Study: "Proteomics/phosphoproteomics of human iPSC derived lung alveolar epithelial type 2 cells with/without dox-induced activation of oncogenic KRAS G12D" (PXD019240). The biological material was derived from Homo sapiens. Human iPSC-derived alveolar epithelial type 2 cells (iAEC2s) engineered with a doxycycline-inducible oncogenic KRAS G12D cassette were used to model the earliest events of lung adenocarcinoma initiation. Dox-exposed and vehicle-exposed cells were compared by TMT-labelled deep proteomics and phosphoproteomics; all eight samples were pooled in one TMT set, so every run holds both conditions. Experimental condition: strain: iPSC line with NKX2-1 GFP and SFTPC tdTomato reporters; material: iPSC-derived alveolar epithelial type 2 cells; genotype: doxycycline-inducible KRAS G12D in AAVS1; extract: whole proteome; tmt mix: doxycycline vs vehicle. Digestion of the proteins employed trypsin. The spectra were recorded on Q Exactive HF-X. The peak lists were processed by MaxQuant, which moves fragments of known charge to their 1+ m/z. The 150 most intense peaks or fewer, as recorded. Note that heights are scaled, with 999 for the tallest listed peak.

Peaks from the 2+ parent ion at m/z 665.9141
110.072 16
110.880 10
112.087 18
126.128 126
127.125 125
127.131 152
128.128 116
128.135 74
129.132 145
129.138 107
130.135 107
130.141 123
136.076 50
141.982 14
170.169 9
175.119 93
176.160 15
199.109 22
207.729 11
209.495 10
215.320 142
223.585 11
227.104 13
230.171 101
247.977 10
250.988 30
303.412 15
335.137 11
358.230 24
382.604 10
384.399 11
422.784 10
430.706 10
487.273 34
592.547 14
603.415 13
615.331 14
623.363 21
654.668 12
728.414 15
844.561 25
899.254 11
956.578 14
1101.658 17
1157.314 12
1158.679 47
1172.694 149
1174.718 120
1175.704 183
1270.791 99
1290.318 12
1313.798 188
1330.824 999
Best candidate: [TMT6plex]-QEQIAK[TMT6plex]R [0.90]
Modifications: a TMT 6/10/11-plex tag on the N-terminus and a TMT 6/10/11-plex tag on K6 | Formula: C52[13C]8H105N15[15N]2O16 | Error: +0.2 ppm | Intensity explained: 65% | Protein match: Small ribosomal subunit protein eS6 (RPS6, P62753) | Residues: 225-231 | Protein's organism: Homo sapiens | Observed mass: 1329.814 Da
Fragment ions: 1330.82 is prec, 127.13 is reporter, 129.13 is reporter, 126.13 is reporter, 127.13 is reporter, 130.14 is reporter, 128.13 is reporter, 129.14 is reporter, 130.14 is reporter, 230.17 is cleaved tag, 175.12 is y1, 128.14 is reporter, 487.27 is b2, 844.56 is y5, 358.23 is b1, 112.09 is immonium R-17, 728.41 is b4, 615.33 is b3, 956.58 is y6-17, 603.42 is y3, 422.78 is y5^2